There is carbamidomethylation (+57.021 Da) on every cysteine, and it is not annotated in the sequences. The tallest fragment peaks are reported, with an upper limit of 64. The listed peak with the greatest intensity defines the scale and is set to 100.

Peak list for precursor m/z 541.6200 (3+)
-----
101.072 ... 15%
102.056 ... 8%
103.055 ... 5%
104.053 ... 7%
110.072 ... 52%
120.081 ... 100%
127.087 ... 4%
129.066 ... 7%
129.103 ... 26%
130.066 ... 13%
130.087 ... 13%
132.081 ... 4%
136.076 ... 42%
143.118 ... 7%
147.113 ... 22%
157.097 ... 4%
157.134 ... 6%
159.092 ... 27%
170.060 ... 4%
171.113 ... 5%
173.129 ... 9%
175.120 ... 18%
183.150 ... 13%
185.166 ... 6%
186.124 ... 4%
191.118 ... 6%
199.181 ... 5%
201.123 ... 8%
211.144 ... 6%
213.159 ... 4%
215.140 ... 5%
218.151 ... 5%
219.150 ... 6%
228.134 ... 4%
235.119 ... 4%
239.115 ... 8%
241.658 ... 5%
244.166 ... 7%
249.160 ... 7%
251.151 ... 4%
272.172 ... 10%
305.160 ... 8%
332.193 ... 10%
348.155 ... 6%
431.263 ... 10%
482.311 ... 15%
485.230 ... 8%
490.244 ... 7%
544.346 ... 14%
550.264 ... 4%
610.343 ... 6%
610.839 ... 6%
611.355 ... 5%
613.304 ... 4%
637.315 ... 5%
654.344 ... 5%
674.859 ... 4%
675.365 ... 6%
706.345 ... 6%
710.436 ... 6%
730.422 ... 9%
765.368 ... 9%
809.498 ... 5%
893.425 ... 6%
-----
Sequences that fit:
#1 AFRDFQQWLVNAK - 0.99
Chemical formula: C76H111N21O19
Theoretical neutral mass: 1621.8365 Da
Precursor error: +1.0 ppm
Precursor neutral mass: 1621.838 Da
Order not shown by the fragments: A1-D4
Peak labels:
- y1 +K, 147.11
- y2 +A, 218.15
- y3 +N, 332.19
- y4 +V, 431.26
- y5 +L, 544.35
- y6 +W, 730.42
- b4, 490.24
- b5 +F, 637.32
- b6 +Q, 765.37
- b7 +Q, 893.43
- y1-H2O, 129.10
- y1-NH3, 130.09
- y2-NH3, 201.12
- a2, 191.12
- Q immonium, 101.07
- F immonium, 120.08
- W immonium, 159.09

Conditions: Sample: Homo sapiens. Fragmented using HCD.